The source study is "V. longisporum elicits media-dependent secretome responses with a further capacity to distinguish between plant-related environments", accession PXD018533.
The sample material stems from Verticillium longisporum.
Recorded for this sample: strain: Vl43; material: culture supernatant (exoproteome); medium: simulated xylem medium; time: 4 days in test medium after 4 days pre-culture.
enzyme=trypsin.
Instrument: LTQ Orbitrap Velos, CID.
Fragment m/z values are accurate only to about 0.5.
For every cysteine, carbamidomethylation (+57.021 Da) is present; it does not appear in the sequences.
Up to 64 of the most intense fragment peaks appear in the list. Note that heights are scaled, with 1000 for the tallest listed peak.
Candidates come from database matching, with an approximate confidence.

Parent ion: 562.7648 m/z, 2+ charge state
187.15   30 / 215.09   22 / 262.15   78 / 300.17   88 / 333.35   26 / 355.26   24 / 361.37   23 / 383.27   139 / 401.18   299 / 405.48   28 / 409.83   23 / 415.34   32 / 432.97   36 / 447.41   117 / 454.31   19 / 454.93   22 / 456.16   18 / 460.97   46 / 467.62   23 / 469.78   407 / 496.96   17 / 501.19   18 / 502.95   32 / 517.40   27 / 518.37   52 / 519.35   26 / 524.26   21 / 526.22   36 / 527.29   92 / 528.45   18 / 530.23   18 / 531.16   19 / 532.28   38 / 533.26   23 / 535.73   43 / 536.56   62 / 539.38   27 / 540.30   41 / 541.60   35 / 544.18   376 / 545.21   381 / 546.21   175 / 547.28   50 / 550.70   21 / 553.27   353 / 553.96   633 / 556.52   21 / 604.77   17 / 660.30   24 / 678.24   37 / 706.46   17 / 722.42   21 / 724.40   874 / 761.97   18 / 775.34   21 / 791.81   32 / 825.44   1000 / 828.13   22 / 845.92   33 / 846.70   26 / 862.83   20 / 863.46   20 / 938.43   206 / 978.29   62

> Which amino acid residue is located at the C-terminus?
Lysine, symbol K.

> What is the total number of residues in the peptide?
10 residues long.

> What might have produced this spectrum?
ADITYNNADK, very high

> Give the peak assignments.
b2 (187.15) | y2 (262.15) | b3 (300.17) | b4-H2O (383.27) | b4 (401.18) | y4 (447.41) | y8++ (469.78) | y9++ (527.29) | precursor-H2O++ (553.96) | b6-H2O (660.30) | b6 (678.24) | y6 (724.40) | b7-NH3 (775.34) | y7 (825.44) | b8 (863.46) | y8 (938.43)

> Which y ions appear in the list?
y2, y4, y6, y7, y8 and y9.

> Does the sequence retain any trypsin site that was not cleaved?
No.

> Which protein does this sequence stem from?
Flavin carrier protein 1 like (HYQ45_013431, A0A8I2ZCK2), residues 50 to 59; the same sequence is also encoded elsewhere (other genes: 4).